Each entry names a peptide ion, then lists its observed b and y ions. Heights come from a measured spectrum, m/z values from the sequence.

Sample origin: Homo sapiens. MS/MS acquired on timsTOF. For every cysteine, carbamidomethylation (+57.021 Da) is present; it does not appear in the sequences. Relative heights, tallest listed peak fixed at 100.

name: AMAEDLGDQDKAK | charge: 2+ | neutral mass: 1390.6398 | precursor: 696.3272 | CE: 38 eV
274.122; 51% (b3+)
589.330; 100% (y5+)
704.357; 28% (y6+)
761.379; 67% (y7+)
989.490; 19% (y9+)
//

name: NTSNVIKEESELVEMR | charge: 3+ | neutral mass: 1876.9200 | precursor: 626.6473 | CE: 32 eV
303.130; 52% (b3+)
306.159; 43% (y2+)
508.256; 69% (b9++)
534.270; 8% (y4+)
616.294; 7% (b11++)
625.308; 43% (y10++)
629.325; 100% (b6+)
647.354; 48% (y5+)
681.850; 50% (y11++)
731.385; 54% (y12++)
776.397; 50% (y6+)
788.406; 60% (y13++)
831.922; 46% (y14++)
863.429; 28% (y7+)
882.446; 33% (y15++)
992.472; 35% (y8+)
1102.537; 38% (b10+)
1121.514; 13% (y9+)
1249.609; 24% (y10+)
//

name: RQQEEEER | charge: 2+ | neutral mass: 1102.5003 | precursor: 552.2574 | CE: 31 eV
304.162; 58% (y2+)
413.226; 49% (b3+)
433.204; 100% (y3+)
542.268; 59% (b4+)
562.247; 27% (y4+)
671.311; 37% (b5+)
691.289; 54% (y5+)
800.353; 55% (b6+)
819.348; 45% (y6+)
929.396; 40% (b7+)
947.406; 46% (y7+)
//

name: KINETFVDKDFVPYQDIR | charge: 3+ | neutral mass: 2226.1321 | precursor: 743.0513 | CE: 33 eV
288.203; 29% (y2+)
396.206; 21% (y6++)
485.272; 19% (b4+)
531.289; 36% (y4+)
586.320; 46% (b5+)
595.806; 30% (b10++)
669.340; 24% (b11++)
694.352; 29% (y5+)
698.349; 22% (y11++)
718.875; 87% (b12++)
733.388; 24% (b6+)
791.405; 100% (y6+)
821.417; 26% (y13++)
832.456; 18% (b7+)
890.473; 11% (y7+)
936.462; 15% (y15++)
947.483; 19% (b8+)
970.475; 11% (b16++)
1037.542; 8% (y8+)
1050.026; 17% (y17++)
1152.568; 3% (y9+)
1280.663; 10% (y10+)
1436.742; 13% (b12+)
//

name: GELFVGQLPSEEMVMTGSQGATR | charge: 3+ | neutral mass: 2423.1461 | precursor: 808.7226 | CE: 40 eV
187.071; 54% (b2+)
300.155; 91% (b3+)
347.204; 52% (y3+)
404.225; 61% (y4+)
447.224; 48% (b4+)
532.284; 28% (y5+)
546.292; 49% (b5+)
603.314; 41% (b6+)
619.316; 57% (y6+)
676.337; 85% (y7+)
731.372; 49% (b7+)
777.385; 100% (y8+)
790.856; 59% (y15++)
844.456; 30% (b8+)
847.398; 64% (y16++)
908.425; 65% (y9+)
911.427; 19% (y17++)
989.472; 43% (y19++)
1007.494; 22% (y10+)
1028.541; 43% (b10+)
1119.548; 32% (y21++)
1157.584; 41% (b11+)
1286.626; 15% (b12+)
1417.667; 30% (b13+)
1580.704; 23% (y15+)
//

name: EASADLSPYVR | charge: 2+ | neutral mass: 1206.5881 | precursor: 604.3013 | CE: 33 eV
201.087; 44% (b2+)
274.187; 55% (y2+)
288.119; 70% (b3+)
534.303; 46% (y4+)
621.336; 56% (y5+)
734.420; 42% (y6+)
849.446; 100% (y7+)
920.484; 46% (y8+)
1007.516; 67% (y9+)
//

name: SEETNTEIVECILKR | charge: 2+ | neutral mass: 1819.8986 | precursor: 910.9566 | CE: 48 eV
217.082; 53% (b2+)
416.298; 43% (y3+)
447.172; 37% (b4+)
529.382; 50% (y4+)
662.263; 100% (b6+)
689.413; 57% (y5+)
791.305; 27% (b7+)
818.455; 56% (y6+)
904.389; 54% (b8+)
917.524; 24% (y7+)
1003.458; 37% (b9+)
1030.608; 46% (y8+)
1159.650; 33% (y9+)
1292.531; 28% (b11+)
//

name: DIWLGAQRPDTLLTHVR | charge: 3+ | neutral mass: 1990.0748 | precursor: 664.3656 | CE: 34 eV
411.246; 19% (y3+)
415.198; 7% (b3+)
512.294; 12% (y4+)
526.298; 16% (y9++)
585.303; 5% (b5+)
604.349; 19% (y10++)
625.378; 10% (y5+)
656.340; 2% (b6+)
668.378; 11% (y11++)
703.897; 15% (y12++)
732.408; 100% (y13++)
738.462; 8% (y6+)
740.401; 10% (b13++)
788.950; 64% (y14++)
839.510; 7% (y7+)
881.989; 52% (y15++)
954.537; 3% (y8+)
1051.589; 14% (y9+)
//

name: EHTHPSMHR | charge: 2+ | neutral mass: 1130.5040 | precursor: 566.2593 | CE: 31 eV
267.109; 96% (b2+)
368.156; 65% (b3+)
505.215; 100% (b4+)
627.303; 60% (y5+)
764.362; 47% (y6+)
865.410; 78% (y7+)
//

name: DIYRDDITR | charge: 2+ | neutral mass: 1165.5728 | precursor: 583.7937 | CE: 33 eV
389.251; 53% (y3+)
504.278; 94% (y4+)
548.283; 35% (b4+)
619.305; 100% (y5+)
778.337; 92% (b6+)
891.421; 40% (b7+)
992.468; 71% (b8+)
//

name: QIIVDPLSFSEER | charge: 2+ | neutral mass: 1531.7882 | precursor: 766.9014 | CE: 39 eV
242.150; 40% (b2+)
355.234; 38% (b3+)
433.204; 47% (y3+)
454.302; 47% (b4+)
520.236; 41% (y4+)
569.329; 39% (b5+)
667.305; 14% (y5+)
754.337; 12% (y6+)
964.473; 100% (y8+)
1079.500; 36% (y9+)
1178.569; 34% (y10+)
1291.653; 45% (y11+)
//

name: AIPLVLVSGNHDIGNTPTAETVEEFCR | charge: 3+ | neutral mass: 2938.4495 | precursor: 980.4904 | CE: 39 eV
395.265; 26% (b4+)
482.218; 88% (y3+)
494.334; 89% (b5+)
607.418; 72% (b6+)
611.261; 73% (y4+)
665.380; 98% (b13++)
669.803; 73% (y11++)
706.486; 57% (b7+)
720.327; 73% (y12++)
740.303; 100% (y5+)
750.912; 46% (b15++)
777.349; 54% (y13++)
793.518; 39% (b8+)
801.436; 56% (b16++)
805.859; 26% (y14++)
900.486; 73% (b18++)
940.419; 68% (y7+)
1045.466; 61% (y18++)
1069.462; 59% (y8+)
1073.977; 77% (y19++)
1117.493; 61% (y20++)
1140.499; 19% (y9+)
1223.569; 47% (y22++)
1241.547; 33% (y10+)
1273.103; 9% (y23++)
1329.645; 30% (y24++)
1329.753; 33% (b13+)
1439.647; 44% (y12+)
//

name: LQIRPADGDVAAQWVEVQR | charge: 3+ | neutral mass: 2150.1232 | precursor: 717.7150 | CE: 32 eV
402.246; 57% (y3+)
531.289; 79% (y4+)
568.807; 13% (b11++)
630.357; 21% (y5+)
761.394; 100% (b14++)
816.436; 25% (y6+)
944.495; 9% (y7+)
1015.532; 21% (y8+)
1065.569; 41% (b10+)
//

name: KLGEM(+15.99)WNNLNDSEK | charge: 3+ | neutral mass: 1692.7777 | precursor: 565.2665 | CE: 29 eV
276.155; 45% (y2+)
495.229; 100% (b8++)
575.286; 75% (b5+)
592.257; 89% (y5+)
705.341; 61% (y6+)
819.384; 96% (y7+)
875.408; 25% (b7+)
989.451; 43% (b8+)
//